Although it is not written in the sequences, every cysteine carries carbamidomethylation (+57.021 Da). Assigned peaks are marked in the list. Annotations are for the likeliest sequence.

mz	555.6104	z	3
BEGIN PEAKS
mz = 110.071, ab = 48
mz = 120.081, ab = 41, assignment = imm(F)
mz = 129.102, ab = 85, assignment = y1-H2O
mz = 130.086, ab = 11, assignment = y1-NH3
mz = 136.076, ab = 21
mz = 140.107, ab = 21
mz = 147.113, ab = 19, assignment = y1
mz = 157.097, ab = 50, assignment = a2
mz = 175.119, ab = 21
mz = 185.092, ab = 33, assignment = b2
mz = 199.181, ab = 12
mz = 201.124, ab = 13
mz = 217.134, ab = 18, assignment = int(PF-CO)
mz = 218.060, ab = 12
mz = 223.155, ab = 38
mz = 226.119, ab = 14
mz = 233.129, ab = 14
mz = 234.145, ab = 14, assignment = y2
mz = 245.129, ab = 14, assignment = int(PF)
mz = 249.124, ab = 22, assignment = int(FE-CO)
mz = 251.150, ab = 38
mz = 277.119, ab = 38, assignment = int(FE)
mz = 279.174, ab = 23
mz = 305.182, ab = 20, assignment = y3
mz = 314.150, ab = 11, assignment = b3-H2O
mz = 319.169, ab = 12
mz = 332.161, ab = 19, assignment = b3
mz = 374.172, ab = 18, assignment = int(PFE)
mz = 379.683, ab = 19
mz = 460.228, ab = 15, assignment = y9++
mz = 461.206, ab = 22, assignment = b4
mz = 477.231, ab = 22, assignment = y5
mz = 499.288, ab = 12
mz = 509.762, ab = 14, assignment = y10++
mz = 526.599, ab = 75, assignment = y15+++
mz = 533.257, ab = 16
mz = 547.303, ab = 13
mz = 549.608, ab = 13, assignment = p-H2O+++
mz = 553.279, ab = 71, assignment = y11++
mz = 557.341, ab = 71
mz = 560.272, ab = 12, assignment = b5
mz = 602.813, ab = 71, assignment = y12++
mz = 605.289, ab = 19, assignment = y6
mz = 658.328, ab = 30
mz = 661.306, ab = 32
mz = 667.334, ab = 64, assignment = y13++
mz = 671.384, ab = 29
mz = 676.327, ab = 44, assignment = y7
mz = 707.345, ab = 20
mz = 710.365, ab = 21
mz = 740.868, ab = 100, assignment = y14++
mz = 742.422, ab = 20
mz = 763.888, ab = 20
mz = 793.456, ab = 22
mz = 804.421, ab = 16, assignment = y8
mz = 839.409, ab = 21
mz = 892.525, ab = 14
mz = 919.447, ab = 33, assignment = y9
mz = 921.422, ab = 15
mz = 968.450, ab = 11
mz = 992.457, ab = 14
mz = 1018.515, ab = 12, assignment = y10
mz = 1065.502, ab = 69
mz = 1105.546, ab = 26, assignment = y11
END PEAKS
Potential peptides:
  SPFEVSVDKAQGDASK [secure]
Calculated mass: 1663.8053 Da
Share of listed intensity explained: 58%
Cleavages seen: 14 of 15
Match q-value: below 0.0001
From protein: Filamin-B (FLNB, O75369)
Location: 341-356
Protein's organism: Homo sapiens

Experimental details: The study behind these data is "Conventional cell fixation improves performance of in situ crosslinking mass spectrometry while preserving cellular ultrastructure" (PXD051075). The study's record names Escherichia coli and Homo sapiens. The sample: strain: A549; material: cells; treatment: no fixation; dose: 1 mM labeling reagent; time: 30 min labeling; medium: Ham's F-12K with 10% FBS. The protease here was trypsin. The instrument in this experiment was Orbitrap Eclipse; ions were fragmented by HCD.